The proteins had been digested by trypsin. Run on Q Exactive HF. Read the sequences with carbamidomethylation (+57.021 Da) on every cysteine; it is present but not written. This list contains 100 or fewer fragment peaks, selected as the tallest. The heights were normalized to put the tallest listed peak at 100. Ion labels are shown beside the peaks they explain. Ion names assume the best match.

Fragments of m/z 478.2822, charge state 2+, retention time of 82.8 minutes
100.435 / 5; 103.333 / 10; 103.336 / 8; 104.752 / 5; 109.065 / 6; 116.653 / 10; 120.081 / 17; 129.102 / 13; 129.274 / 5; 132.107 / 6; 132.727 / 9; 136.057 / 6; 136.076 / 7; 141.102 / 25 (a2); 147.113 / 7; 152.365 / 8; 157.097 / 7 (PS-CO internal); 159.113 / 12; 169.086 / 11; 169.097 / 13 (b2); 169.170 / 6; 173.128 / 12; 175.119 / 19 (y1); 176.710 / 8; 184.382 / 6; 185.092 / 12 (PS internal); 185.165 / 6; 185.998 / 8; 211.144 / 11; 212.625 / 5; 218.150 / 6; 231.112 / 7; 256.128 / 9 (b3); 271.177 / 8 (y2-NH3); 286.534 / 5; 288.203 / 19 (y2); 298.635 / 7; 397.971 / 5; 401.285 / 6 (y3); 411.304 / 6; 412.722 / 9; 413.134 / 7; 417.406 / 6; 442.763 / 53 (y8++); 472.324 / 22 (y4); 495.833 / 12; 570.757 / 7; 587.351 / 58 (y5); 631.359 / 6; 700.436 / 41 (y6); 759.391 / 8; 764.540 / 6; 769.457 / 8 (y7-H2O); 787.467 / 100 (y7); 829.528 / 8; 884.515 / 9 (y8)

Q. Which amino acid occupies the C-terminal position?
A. It is arginine (R).

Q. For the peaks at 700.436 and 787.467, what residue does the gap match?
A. Difference 87.031, in line with serine (S) (residue mass 87.032).

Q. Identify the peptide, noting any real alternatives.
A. APSIDALLR
Conf.: 99%

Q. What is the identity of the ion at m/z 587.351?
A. m/z 587.351 = y5; the last 5 residues (DALLR), charge 1+.

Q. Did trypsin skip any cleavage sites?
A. The peptide contains none.